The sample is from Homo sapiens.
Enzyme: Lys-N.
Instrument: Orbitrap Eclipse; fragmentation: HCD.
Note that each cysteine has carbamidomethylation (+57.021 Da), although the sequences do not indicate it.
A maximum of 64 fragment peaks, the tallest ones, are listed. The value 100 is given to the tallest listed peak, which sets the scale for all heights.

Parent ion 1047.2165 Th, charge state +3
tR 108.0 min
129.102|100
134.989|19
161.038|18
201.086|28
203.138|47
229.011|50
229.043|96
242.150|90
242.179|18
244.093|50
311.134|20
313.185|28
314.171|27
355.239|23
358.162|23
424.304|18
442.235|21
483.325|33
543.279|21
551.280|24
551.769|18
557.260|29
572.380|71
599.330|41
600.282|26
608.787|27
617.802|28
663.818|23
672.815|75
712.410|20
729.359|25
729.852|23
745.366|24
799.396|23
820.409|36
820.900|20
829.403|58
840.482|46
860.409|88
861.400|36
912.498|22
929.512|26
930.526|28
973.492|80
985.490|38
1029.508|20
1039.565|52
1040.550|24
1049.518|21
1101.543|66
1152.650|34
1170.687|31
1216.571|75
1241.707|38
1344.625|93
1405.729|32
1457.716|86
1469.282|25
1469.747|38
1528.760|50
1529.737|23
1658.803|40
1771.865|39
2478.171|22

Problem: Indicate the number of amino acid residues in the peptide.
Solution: Residues: 28.

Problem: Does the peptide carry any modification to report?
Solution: None.

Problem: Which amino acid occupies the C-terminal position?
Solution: A (alanine).

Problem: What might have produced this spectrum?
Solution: KLDGETTDLQDQIAELQAQIDELKLQLA, probability 99%

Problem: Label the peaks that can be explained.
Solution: 201.086 = internal-AE; 203.138 = y2; 242.150 = internal-LQ; 244.093 = internal-QD; 313.185 = y3-H2O; 314.171 = y3-NH3; 358.162 = internal-IDE; 543.279 = b5; 551.280 = b10++; 572.380 = y5; 600.282 = b11-NH3++; 608.787 = b11++; 663.818 = b12-H2O++; 672.815 = b12++; 729.359 = b13++; 745.366 = b7; 820.409 = b15-H2O++; 820.900 = b15-NH3++; 829.403 = b15++; 860.409 = b8; 912.498 = y8-NH3; 929.512 = y8; 973.492 = b9; 985.490 = b18++; 1049.518 = b19++; 1101.543 = b10; 1152.650 = y10-H2O; 1170.687 = y10; 1216.571 = b11; 1241.707 = y11; 1344.625 = b12; 1457.716 = b13; 1469.282 = b26++; 1528.760 = b14

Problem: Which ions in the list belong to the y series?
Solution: y2, y5, y8, y10 and y11.

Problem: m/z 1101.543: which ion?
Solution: The peak at m/z 1101.543 is the ion b10, which here means the first 10 residues (KLDGETTDLQ), charge 1+.

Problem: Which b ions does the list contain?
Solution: b5, b7, b8, b9, b10, b11, b12, b13, b14, b15, b18, b19 and b26.